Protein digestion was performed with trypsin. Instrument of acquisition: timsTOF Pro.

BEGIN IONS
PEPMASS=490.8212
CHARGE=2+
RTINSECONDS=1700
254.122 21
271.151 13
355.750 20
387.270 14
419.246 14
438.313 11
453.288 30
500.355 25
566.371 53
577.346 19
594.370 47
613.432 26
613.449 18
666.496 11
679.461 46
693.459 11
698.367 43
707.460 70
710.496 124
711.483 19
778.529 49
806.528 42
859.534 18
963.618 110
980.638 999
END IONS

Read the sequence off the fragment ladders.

With a charge of 2+, the precursor at m/z 490.8212 amounts to 979.628 Da as a neutral molecule.

y fragments, read from the C-terminus, starting with one water and one proton (19.018):
y 387.270: +368.252 = a gap (residues unknown)
y 500.355: +113.085 = L/I
y 613.432: +113.077 = L/I
y 710.496: +97.064 = P
The whole peptide (MH+) lies 270.14 above the last y ion, matching a gap, perhaps N + R

Reading from the N-terminal end, the b series starts at a proton (1.007):
b2 271.151: +270.144 = a gap, perhaps N + R
b 594.370: +323.219 = a gap (residues unknown)
b 707.460: +113.090 = L/I
b 806.528: +99.068 = V
Going from the last b ion to the whole peptide (MH+ minus water): 156.10 = R

From these steps alone: <270.144>PLLLVR. Leu and Ile weigh the same, so both are written L.

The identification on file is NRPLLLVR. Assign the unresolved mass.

Gap 270.144 -> NR (270.144)
Peptide mass: 979.629 Da (calculated).

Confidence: almost certain
Ion assignments:
  980.638 precursor
  710.496 y6
  707.460 b6
  778.529 a7
  594.370 b5
  679.461 a6
  806.528 b7
  613.432 y5
  500.355 y4
  254.122 b2-NH3
  355.750 y6²⁺
  577.346 b5-NH3
  387.270 y3
  271.151 b2
  693.459 y6-NH3